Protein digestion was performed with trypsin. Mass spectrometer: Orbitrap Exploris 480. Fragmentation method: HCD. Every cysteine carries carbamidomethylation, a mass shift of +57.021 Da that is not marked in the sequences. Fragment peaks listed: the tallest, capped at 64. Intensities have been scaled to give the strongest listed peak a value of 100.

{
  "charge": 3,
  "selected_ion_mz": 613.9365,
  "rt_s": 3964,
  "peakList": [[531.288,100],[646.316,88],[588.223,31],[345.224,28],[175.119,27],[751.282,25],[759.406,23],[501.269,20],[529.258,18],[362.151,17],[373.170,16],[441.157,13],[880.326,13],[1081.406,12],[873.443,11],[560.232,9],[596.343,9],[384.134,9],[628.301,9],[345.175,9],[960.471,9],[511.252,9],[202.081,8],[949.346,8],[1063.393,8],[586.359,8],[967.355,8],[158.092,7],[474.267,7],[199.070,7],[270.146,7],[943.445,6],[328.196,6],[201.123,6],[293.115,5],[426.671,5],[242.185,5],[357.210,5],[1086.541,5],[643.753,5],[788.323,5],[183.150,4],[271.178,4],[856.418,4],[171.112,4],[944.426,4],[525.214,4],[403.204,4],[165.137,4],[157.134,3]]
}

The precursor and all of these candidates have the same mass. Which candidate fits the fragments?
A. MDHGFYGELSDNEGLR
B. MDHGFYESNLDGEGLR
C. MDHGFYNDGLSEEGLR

MDHGFYESNLDGEGLR, labeled B. Matches among the b and y ions: 7 for A, 15 for B and 7 for C.

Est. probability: 99%
Fragment annotation: y1-NH3 158.092 | internal GL 171.112 | y1 175.119 | internal SN 202.081 | y2-NH3 271.178 | internal YE 293.115 | y3-NH3 328.196 | y3 345.224 | b3 384.134 | b4 441.157 | y4 474.267 | y5 531.288 | a5 560.232 | b5 588.223 | y6-H2O 628.301 | y6 646.316 | b6 751.282 | y7 759.406 | y8-NH3 856.418 | y8 873.443 | b7 880.326 | y9-NH3 943.445 | b8-H2O 949.346 | y9 960.471 | b8 967.355 | b9-H2O 1063.393 | b9 1081.406